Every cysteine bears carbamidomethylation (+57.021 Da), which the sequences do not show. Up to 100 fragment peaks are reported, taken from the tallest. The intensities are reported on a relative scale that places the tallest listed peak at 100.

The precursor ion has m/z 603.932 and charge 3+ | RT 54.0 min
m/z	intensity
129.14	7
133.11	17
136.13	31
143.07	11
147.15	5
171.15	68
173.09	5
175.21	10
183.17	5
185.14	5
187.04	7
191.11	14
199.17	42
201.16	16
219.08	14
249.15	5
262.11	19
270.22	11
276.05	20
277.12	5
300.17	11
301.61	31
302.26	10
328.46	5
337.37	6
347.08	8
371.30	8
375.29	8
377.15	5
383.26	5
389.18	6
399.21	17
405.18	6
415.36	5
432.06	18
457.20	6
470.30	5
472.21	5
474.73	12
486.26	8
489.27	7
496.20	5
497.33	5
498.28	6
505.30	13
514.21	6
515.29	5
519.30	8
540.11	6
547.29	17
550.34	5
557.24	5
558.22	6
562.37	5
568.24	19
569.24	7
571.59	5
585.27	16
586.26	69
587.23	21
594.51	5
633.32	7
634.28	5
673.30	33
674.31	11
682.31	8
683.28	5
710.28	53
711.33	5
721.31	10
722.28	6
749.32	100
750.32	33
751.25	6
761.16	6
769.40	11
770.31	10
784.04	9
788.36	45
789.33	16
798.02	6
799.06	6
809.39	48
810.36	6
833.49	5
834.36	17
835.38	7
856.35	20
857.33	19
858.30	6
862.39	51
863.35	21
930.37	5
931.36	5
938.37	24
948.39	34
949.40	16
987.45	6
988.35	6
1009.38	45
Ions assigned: 749.32 is b7, 586.26 is b6, 862.39 is b8, 809.39 is b15-H2O^2, 788.36 is y7, 948.39 is y8, 673.30 is y6, 750.32 is b7 iso1, 136.13 is immonium Y, 301.61 is y5^2, 863.35 is b8 iso1, 587.23 is b6 iso1, 262.11 is y2, 568.24 is b6-H2O, 432.06 is b8^2, 949.40 is y8 iso1, 789.33 is y7 iso1, 585.27 is y5-NH3, 505.30 is y4, 474.73 is y8^2, 674.31 is y6 iso1, 721.31 is a7, 175.21 is y1, 129.14 is a1, 457.20 is b5, 377.15 is y3
Candidate peptides:
  RGDAGEYLCDAPQDSR (prob. 0.99)
PTMs: only the fixed ones | Theoretical neutral mass: 1808.7748 Da | Share of listed intensity explained: 47%

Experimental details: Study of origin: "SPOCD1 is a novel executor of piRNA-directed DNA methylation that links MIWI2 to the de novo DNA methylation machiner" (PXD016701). The specimen is from Mus musculus. Conditions of this sample: material: foetal testis; time: embryonic day 16.5; genotype: wild type; treatment: benzonase; extract: anti-HA immunoprecipitation. Protein cleavage by trypsin. MS/MS on Orbitrap Fusion Lumos, fragmentation by HCD. Low-resolution MS/MS; allow 0.5 m/z on fragment masses.